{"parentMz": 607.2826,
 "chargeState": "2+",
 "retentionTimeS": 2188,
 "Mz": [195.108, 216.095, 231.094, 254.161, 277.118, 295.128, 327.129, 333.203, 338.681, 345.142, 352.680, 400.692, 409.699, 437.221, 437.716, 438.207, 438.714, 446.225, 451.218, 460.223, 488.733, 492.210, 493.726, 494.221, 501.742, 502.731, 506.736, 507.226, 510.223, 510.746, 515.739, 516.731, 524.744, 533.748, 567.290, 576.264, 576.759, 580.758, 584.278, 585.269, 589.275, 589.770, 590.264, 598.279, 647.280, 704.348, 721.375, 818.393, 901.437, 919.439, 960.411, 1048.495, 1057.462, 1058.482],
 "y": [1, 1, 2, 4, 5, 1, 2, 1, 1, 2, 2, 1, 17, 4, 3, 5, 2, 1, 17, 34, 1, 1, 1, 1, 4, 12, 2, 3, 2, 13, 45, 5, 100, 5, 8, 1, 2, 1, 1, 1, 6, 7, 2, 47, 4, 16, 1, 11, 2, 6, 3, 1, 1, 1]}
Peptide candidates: {"RPPSEHNTEF": "99%"}
PTMs: none
Formula: C52H76N16O18
Explained intensity: 78%
Bond coverage: 7 of 9
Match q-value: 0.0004
Protein match: Unconventional myosin-If (MYO1F, O00160)
Protein positions: 998-1007
Species: Homo sapiens
Measured neutral mass: 1212.551 Da
Order not shown by the fragments: P3-E5
Marked peaks: 254.16 = b2 | 277.12 = y2-H2O | 295.13 = y2 | 327.13 = int. NTE-H2O | 333.20 = b3-H2O | 345.14 = int. NTE | 352.68 = b6^2 | 400.69 = b7-H2O^2 | 409.70 = b7^2 | 451.22 = b8-H2O^2 | 460.22 = b8^2 | 492.21 = y4-H2O | 510.22 = y4 | 515.74 = b9-H2O^2 | 524.74 = b9^2 | 567.29 = b5 | 598.28 = p-H2O^2 | 647.28 = y5 | 704.35 = b6 | 818.39 = b7 | 901.44 = b8-H2O | 919.44 = b8 | 960.41 = y8 | 1057.46 = y9

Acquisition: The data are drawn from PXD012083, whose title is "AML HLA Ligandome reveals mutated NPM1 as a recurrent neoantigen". In terms of species, the sample is from Homo sapiens. Experimental condition: material: peripheral blood mononuclear cells; clinical group: acute myeloid leukemia; extract: HLA-bound peptides (immunoprecipitation). Proteolytic digestion was not part of the sample preparation. Tandem mass spectra were obtained by CID.